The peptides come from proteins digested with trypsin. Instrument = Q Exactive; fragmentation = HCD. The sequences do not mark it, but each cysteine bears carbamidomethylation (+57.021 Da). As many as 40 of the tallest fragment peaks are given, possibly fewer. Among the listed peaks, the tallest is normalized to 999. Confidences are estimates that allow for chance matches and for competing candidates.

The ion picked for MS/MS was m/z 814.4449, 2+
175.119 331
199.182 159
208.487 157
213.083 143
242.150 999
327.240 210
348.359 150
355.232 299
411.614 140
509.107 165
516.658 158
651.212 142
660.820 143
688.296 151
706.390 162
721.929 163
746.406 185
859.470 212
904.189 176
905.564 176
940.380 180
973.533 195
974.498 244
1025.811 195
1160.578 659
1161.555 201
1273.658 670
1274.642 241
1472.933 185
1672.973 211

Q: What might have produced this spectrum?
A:
1. GALIIADDLANTVWR [99%]

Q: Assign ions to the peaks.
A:
m/z 175.119: y1
m/z 746.406: y6
m/z 859.470: y7
m/z 974.498: y8
m/z 1160.578: y10
m/z 1273.658: y11
m/z 242.150: b3
m/z 355.232: b4
m/z 327.240: a4

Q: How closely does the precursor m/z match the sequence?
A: theoretical_mz=814.4438; error=+1.4 ppm.

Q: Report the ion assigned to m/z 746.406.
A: m/z 746.406 is due to y6, that is, the last 6 residues (ANTVWR), charge 1+.

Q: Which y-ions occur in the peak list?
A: y1, y6, y7, y8, y10 and y11.

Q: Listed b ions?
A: b3 and b4.